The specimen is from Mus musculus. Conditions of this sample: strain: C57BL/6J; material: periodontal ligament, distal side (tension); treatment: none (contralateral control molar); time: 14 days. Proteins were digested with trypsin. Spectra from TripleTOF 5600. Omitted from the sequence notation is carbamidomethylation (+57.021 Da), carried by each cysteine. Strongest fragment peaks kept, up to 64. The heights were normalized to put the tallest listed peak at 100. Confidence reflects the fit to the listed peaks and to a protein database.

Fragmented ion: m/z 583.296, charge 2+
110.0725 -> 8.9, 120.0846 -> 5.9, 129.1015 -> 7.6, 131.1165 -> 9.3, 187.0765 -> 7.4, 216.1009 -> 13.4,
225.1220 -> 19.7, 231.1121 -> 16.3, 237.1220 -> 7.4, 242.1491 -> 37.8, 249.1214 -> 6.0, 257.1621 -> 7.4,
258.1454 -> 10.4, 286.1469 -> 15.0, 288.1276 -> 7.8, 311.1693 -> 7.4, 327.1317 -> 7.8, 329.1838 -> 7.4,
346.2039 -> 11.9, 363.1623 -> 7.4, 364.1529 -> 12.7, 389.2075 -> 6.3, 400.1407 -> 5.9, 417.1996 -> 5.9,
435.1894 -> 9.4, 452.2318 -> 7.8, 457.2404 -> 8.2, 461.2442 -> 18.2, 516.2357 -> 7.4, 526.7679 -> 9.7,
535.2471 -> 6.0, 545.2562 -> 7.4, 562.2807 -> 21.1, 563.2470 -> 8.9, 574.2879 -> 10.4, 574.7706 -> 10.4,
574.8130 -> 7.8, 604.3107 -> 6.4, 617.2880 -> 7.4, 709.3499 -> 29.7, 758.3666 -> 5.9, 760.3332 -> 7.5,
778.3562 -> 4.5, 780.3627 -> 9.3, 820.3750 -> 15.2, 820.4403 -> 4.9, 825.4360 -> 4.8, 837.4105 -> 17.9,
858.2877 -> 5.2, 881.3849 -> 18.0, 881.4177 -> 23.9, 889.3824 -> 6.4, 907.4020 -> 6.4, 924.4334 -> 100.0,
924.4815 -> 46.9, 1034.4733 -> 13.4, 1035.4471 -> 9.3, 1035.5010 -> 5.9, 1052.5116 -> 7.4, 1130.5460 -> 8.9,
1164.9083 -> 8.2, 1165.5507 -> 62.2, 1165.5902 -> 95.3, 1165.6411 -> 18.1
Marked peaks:
- y4, 562.2807
- y5, 709.3499
- y6, 837.4105
- y7, 924.4334
- b2, 242.1491
- b3, 329.1838
- b4, 457.2404
- b5, 604.3107
- y4-NH3, 545.2562
- y6-NH3, 820.3750
- y7-NH3, 907.4020
- b2-NH3, 225.1220
- b3-H2O, 311.1693
- parent-H2O(2+), 574.2879
- parent-NH3(2+), 574.7706
- parent, 1165.5902
Sequence: QLSQFCLNR
Certainty: probable, 95%
PTMs: only the fixed ones; Formula: C49H80N16O15S; Monoisotopic mass: 1164.5710 Da; Explained intensity: 43%; Backbone bonds with an ion: 4 of 8; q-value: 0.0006; From protein: FXYD domain-containing ion transport regulator 5 (Fxyd5, P97808); Residues whose order the peaks leave open: Q1-L2, C6-R9